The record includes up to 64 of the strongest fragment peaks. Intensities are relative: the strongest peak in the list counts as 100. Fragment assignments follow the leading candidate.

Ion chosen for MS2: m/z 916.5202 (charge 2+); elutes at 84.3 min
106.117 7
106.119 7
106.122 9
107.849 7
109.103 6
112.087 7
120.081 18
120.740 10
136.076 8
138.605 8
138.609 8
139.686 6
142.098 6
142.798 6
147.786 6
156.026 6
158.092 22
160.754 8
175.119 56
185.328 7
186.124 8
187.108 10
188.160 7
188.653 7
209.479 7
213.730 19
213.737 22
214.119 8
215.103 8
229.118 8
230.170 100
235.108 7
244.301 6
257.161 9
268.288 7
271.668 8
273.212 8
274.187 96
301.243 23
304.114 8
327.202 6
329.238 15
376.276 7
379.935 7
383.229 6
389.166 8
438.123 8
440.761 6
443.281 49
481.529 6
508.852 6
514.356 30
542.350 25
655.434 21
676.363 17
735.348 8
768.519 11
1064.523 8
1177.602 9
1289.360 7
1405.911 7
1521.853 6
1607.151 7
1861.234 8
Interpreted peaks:
175.119  y1
274.187  y2
676.363  y6
1064.523  y10
1177.602  y11
329.238  b1
443.281  b2
542.350  b3
655.434  b4
768.519  b5
158.092  y1-NH3
257.161  y2-NH3
301.243  a1
514.356  a3
186.124  int(NV-CO)
187.108  int(SV)
214.119  int(NV)
215.103  int(VD)
304.114  int(TSD)
327.202  int(NVL)
389.166  int(SSVD)
112.087  imm(R-NH3)
230.170  cleaved tag
Peptide matches:
* [+229.1629]-VNVLISSVDVTSDVR (high, 99%)
Mods: a TMT 6/10/11-plex tag on the N-terminus; Formula: C76[13C]4H139N20[15N]O27; Calculated monoisotopic mass: 1831.0254 Da; Precursor mass error: +0.3 ppm; Matched intensity: 63%

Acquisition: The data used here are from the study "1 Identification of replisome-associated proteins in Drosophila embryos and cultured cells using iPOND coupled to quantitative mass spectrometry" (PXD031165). Source species: Drosophila melanogaster. Sample details: material: whole embryos; time: 3-5 h after egg laying (post-MZT); extract: iPOND streptavidin pull-down of EdU-labelled nascent chromatin; multiplexed conditions: EdU pulse and thymidine chase replicates. Enzyme used for proteolysis: trypsin. Peptides were fragmented with HCD.